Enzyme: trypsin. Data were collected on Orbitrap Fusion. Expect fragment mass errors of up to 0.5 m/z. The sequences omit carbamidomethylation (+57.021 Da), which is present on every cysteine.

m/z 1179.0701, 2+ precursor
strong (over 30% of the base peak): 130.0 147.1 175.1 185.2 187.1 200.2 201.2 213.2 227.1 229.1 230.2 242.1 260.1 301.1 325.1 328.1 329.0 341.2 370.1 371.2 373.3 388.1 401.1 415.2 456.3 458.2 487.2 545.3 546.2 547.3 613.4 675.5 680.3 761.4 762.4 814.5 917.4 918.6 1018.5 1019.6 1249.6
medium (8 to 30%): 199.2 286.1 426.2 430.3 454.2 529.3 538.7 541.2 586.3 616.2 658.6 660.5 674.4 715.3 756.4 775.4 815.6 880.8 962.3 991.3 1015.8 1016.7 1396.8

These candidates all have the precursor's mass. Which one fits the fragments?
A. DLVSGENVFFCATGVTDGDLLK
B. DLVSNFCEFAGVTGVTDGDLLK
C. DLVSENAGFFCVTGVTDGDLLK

A
For the b and y ions, the match counts are 16 for A, 13 for B and 14 for C.

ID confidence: 0.99
Peak assignments: b2 (229.1); a2 (201.2); y5 (545.3); y7 (761.4); b3 (328.1); y12 (1249.6); y10 (1018.5); b8 (814.5); y1 (147.1); y7 iso1 (762.4); y9 (917.4); y10 iso1 (1019.6); y2-H2O (242.1); y3 (373.3); y2 (260.1); b4 (415.2); y19²⁺ (1015.8); b7 (715.3); b5-H2O (454.2); b8 iso1 (815.6); y6 (660.5); y13 (1396.8)